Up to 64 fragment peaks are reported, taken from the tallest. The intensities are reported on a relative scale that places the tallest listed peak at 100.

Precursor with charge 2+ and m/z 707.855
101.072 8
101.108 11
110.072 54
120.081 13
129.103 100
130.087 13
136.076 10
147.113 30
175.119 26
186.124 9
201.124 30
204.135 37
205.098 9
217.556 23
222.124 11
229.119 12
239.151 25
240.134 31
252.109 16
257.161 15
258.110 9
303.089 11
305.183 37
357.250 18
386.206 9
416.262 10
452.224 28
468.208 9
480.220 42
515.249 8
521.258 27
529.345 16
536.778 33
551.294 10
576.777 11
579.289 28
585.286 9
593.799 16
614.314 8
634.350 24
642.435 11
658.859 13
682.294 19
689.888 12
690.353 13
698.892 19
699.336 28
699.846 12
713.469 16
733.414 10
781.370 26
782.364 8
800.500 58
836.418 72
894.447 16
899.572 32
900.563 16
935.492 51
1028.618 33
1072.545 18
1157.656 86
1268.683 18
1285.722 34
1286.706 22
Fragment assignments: imm K (101.11) | imm H (110.07) | y1-H2O+ (129.10) | y1-NH3+ (130.09) | y1+ (147.11) | y2-H2O+ (186.12) | a2+ (201.12) | y2+ (204.14) | b2+ (229.12) | internal-NH (252.11) | y3+ (305.18) | a4+ (452.22) | b4+ (480.22) | y5+ (521.26) | y10++ (536.78) | a5+ (551.29) | b5+ (579.29) | y11-NH3++ (585.29) | y11++ (593.80) | y6+ (634.35) | b6+ (682.29) | prec-NH3++ (699.34) | y7+ (733.41) | b7+ (781.37) | y8+ (836.42) | b8+ (894.45) | y9+ (935.49) | y10+ (1072.55)
Putative IDs:
1. DLNHVCVISETGK (99%)
Mods: none; Chemical formula: C59H99N17O21S; Monoisotopic mass: 1413.6922 Da; Matched intensity: 54%; Backbone bonds with an ion: 10 of 12; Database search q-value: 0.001; Taxon: Homo sapiens; Residues whose order the peaks leave open: D1-L2, S9-E10

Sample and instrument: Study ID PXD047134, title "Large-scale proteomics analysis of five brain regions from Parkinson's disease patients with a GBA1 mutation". Organism of origin: Homo sapiens. Recorded for this sample: material: brain tissue; clinical group: idiopathic Parkinson's disease. The proteins had been digested by trypsin. The spectra come from Q Exactive HF, and fragmentation was by HCD.